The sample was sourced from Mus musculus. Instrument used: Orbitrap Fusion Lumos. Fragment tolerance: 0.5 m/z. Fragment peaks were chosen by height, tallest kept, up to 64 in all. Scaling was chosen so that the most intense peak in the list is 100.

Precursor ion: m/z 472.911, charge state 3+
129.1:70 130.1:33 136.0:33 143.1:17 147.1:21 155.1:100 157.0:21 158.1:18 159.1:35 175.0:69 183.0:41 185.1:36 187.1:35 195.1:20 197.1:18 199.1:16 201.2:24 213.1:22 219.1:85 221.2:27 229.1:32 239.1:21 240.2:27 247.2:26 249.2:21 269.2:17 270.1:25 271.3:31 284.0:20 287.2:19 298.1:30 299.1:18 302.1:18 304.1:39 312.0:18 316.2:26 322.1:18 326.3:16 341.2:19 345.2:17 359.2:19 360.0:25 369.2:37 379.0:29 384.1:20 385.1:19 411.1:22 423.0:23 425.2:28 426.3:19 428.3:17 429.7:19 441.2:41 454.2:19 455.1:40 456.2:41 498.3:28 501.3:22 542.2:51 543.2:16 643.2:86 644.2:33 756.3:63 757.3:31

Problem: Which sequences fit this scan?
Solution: M(+15.99)VLDSVLTTHER, 0.99

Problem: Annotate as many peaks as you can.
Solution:
mz,ion
175.0,y1
304.1,y2
441.2,y3
221.2,y3(2+)
542.2,y4
643.2,y5
756.3,y6
428.3,y7(2+)
157.0,y1-H2O
219.1,a2
322.1,y5(2+) or b6-H2O(2+)
543.2,y4 isotope
644.2,y5 isotope
757.3,y6 isotope